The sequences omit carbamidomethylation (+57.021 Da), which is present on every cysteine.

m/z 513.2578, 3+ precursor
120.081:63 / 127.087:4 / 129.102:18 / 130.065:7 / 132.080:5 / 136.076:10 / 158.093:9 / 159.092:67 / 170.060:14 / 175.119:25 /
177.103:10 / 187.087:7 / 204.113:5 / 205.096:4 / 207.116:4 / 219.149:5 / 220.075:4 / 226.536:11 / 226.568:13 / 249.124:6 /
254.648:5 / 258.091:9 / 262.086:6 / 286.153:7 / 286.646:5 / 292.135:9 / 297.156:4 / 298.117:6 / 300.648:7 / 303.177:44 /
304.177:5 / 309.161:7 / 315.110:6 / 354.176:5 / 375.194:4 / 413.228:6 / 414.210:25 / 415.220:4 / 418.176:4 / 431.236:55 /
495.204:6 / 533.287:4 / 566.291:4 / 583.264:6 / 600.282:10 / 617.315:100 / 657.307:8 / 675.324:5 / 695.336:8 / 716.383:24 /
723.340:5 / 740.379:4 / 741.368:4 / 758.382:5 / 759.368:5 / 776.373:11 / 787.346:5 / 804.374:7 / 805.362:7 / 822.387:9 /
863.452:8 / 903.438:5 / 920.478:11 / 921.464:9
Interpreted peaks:
617.315: y5
159.092: imm W
120.081: imm F
431.236: y4
303.177: y3
175.119: y1
414.210: y4-NH3
716.383: y6
920.478: y8
600.282: b5-H2O
177.103: int(GF-CO)
158.093: y1-NH3
822.387: b7
863.452: y7
657.307: b6-H2O
309.161: y5^2
804.374: b7-H2O
805.362: b7-NH3
286.153: y3-NH3
300.648: b5-H2O^2
413.228: y4-H2O
262.086: int(NM[Oxidation])
354.176: b3-H2O
903.438: b8-H2O
758.382: b7-CH4SO
205.096: int(GF)
418.176: int(NM[Oxidation]VG)
Top candidate: EKNM[Oxidation]VGFVWQGAR
Match confidence: confident, 99%
PTMs: oxidation on M4
Chemical formula: C68H104N20O19S
Theoretical neutral mass: 1536.7507 Da
Bonds covered: 7 of 12
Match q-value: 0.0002
Source protein: Carbohydrate ABC transporter substrate-binding protein, CUT1 family (Ferpe_0504, H9UAU9)
Order not fixed by the main ion series: E1-V5, G11-A12

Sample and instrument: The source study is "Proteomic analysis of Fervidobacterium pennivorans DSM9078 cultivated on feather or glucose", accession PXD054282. Source organism: Fervidobacterium pennivorans DSM 9078. Sample conditions: strain: DSM 9078; genome: CP003260. The peptides come from proteins digested with trypsin. The instrument was Orbitrap Exploris 480.